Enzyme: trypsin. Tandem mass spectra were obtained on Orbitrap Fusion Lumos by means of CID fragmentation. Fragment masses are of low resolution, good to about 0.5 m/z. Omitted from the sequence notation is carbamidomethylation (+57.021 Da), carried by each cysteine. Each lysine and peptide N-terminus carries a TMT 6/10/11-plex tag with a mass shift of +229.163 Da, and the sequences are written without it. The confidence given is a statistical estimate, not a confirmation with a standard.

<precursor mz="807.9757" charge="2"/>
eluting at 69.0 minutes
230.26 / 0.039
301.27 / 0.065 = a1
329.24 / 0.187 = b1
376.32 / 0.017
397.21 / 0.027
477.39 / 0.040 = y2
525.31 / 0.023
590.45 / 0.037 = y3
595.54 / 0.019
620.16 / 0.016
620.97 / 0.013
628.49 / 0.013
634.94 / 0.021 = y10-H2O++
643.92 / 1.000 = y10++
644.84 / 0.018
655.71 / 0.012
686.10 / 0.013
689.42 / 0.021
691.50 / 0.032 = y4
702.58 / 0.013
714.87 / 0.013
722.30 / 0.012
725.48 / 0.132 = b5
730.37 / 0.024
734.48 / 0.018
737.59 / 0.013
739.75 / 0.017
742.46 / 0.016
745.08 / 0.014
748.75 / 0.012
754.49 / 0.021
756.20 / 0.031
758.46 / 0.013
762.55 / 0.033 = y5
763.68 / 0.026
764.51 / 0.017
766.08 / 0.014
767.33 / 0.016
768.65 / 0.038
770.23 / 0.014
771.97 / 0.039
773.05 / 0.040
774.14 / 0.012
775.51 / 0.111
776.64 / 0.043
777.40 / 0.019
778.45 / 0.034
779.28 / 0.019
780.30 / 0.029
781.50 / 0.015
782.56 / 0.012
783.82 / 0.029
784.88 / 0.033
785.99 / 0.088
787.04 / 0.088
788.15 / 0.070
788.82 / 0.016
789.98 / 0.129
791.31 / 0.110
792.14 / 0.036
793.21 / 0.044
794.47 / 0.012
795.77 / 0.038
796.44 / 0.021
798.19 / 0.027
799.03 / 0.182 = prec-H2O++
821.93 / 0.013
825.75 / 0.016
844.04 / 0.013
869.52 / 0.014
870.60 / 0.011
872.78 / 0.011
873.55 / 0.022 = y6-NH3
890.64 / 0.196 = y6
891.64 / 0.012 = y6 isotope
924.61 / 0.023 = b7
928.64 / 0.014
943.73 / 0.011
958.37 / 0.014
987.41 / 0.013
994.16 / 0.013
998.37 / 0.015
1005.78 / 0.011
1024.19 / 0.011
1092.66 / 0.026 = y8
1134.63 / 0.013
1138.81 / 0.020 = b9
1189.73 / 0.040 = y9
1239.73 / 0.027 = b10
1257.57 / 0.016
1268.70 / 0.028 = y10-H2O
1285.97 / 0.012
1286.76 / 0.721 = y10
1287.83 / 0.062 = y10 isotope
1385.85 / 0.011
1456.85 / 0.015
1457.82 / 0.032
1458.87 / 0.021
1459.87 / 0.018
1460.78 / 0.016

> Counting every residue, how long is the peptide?
11 residues.

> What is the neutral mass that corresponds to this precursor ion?
1613.937 Da, where the mass equals 2 times (m/z − 1.00728).

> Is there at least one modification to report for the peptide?
No modification to report.

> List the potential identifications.
VPPSDQATITK [very high, 99%]

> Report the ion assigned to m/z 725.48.
For m/z 725.48, the assignment is b5: the first 5 residues (VPPSD), charge 1+.

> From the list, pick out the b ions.
b1, b5, b7, b9 and b10.